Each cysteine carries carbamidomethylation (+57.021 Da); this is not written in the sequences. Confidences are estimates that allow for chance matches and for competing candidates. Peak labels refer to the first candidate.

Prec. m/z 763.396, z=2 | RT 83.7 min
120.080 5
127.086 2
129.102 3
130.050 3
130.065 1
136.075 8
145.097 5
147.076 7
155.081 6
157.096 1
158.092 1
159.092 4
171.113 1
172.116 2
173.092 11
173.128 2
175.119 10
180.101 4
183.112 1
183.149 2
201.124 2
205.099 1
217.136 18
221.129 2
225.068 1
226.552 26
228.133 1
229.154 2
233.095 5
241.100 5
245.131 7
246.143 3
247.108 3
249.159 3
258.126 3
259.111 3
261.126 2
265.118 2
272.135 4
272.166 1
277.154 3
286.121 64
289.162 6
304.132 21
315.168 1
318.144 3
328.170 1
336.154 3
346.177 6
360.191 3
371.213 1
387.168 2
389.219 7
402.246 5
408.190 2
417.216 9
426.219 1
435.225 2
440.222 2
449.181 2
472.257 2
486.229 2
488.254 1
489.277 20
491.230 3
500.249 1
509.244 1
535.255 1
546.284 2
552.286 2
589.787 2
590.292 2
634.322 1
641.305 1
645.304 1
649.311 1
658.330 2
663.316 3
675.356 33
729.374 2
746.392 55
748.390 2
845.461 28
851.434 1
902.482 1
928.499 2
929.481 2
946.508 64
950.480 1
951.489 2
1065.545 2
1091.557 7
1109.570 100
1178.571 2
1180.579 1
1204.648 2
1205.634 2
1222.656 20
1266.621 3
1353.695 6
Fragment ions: 1109.570 is y9 | 286.121 is b3-H2O | 946.508 is y8 | 746.392 is y6 | 675.356 is y5 | 845.461 is y7 | 304.132 is b3 | 489.277 is y4 | 1222.656 is y10 | 217.136 is int(MI-CO) | 173.092 is b2 | 175.119 is y1 | 417.216 is b4 | 136.075 is imm(Y) | 389.219 is a4 | 245.131 is int(MI) | 1091.557 is y9-H2O | 289.162 is y2 | 1353.695 is y11 | 155.081 is b2-H2O | 346.177 is int(TMI) | 402.246 is y3 | 233.095 is int(TM) | 145.097 is a2 | 272.135 is y2-NH3 | 159.092 is imm(W) | 277.154 is int(IY) | 249.159 is int(IY-CO) | 247.108 is int(YT-H2O) | 663.316 is b6-H2O | 546.284 is y9-H2O 2+ | 658.330 is y5-NH3 | 201.124 is int(TV) | 929.481 is y8-NH3 | 928.499 is y8-H2O | 1204.648 is y10-H2O | 265.118 is int(YT) | 435.225 is int(YTVA) | 1205.634 is y10-NH3 | 173.128 is int(TV-CO) | 851.434 is b8 | 183.112 is int(TV-H2O) | 158.092 is y1-NH3 | 171.113 is int(VA) | 205.099 is int(TM-CO) | 315.168 is int(SIN) | 228.133 is int(IN) | 328.170 is int(TMI-H2O) | 509.244 is int(TMIY)
Best candidate: ATMIYTVAWSINR - high
Formula: C69H108N18O19S
Calculated monoisotopic mass: 1524.7759 Da
Explained intensity: 81%
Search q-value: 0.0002
Source protein: ABC transporter substrate-binding protein (CBS1_05495, A0ABX5QRX1)
Position in protein: 289-301
Taxon: Fervidobacterium changbaicum
Precursor neutral mass: 1524.777 Da

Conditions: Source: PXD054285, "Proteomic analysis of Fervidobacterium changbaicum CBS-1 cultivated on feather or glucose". The biological source of the sample is Fervidobacterium changbaicum. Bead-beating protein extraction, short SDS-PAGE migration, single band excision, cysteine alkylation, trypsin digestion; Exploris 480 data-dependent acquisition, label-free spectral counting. Conditions of this sample: strain: CBS-1; genome: CP026721. The protease used was trypsin. Run on Orbitrap Exploris 480.